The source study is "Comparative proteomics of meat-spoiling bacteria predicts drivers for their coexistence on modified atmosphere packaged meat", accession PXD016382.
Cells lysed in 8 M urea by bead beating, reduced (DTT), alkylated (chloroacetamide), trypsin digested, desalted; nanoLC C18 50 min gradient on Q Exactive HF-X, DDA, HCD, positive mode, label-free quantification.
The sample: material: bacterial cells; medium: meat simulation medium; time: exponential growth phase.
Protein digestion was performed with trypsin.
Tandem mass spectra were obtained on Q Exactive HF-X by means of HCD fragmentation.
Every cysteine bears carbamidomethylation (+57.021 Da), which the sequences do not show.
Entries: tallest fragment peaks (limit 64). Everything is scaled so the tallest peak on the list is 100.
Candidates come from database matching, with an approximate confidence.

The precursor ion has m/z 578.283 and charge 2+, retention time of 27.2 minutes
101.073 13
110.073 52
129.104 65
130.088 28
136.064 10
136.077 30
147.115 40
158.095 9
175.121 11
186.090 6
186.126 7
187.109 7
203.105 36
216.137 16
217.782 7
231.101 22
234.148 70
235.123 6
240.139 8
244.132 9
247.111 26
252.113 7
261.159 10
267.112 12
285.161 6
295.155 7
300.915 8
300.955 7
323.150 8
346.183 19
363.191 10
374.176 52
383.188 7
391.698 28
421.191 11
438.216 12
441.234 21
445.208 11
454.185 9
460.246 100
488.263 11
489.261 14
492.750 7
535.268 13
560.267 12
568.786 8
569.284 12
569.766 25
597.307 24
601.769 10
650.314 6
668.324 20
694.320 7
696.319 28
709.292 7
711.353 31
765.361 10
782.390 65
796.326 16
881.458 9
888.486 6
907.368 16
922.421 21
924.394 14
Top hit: [Glu->pyro-Glu]-EYVANHPESK
Match probability: 0.75
Observed mass: 1154.551 Da
Peak labels: 460.25 [y4], 234.15 [y2], 129.10 [y1-H2O], 782.39 [y7], 374.18 [b3], 110.07 [imm. H], 147.12 [y1], 711.35 [y6], 136.08 [imm. Y], 391.70 [y7 2+], 130.09 [y1-NH3], 696.32 [b6], 247.11 [a2], 569.77 [precursor-NH3 2+], 597.31 [y5], 922.42 [b8], 441.23 [y8 2+], 668.32 [a6], 346.18 [a3], 216.14 [y2-H2O], 765.36 [y7-NH3], 363.19 [y3], 158.10 [internal AN-CO], 881.46 [y8], 323.15 [internal ANH], 694.32 [y6-NH3], 383.19 [y7-NH3 2+], 252.11 [internal NH], 186.09 [internal AN], 235.12 [internal HP], 285.16 [internal VAN]